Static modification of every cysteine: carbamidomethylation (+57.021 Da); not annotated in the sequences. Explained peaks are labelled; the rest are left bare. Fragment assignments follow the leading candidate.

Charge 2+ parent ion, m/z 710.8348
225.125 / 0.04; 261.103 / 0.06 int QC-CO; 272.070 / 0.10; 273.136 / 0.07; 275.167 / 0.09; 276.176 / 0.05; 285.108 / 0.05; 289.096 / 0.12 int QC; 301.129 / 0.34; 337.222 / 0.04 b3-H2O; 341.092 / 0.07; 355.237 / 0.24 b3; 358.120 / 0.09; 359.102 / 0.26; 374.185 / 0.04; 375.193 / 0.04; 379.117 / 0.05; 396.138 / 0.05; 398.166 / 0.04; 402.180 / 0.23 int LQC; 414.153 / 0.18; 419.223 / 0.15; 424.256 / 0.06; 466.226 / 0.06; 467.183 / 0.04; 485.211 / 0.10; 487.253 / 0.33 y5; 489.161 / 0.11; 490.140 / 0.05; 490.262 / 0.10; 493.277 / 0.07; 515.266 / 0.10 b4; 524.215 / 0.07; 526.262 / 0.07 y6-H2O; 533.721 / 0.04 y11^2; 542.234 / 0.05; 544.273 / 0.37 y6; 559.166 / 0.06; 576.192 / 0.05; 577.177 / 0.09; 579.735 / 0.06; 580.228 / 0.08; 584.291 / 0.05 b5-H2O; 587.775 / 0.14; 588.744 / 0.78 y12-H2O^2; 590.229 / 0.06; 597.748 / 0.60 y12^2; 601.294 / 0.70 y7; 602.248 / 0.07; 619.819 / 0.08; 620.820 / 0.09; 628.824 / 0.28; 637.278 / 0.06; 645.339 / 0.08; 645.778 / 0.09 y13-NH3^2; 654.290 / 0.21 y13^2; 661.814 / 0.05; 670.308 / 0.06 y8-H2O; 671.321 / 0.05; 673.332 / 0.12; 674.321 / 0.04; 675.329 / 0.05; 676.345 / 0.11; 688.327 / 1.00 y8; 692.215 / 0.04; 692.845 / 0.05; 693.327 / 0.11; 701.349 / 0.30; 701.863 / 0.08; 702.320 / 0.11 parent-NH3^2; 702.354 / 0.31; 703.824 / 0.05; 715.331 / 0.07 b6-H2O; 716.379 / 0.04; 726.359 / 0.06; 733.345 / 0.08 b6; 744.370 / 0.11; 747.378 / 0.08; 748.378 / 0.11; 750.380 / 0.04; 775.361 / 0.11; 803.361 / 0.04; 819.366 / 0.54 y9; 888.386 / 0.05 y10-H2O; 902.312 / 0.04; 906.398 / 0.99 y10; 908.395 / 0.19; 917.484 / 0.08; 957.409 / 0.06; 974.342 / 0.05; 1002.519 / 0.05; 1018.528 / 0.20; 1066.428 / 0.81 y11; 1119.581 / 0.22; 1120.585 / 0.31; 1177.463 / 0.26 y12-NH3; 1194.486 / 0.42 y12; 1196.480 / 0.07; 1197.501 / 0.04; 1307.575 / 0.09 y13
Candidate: ILQCSMSGGPDAGK (0.99)
Chemical formula: C57H97N17O21S2; Calculated monoisotopic mass: 1419.6486 Da; Mass error: +4.5 ppm; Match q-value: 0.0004; Order not fixed by the main ion series: P10-K14

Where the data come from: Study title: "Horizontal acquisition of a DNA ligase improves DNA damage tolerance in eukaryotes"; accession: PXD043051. Sample origin: Adineta vaga. Recorded for this sample: material: whole animal soluble protein extract. Proteins were digested with trypsin. Note that the instrument was timsTOF Pro.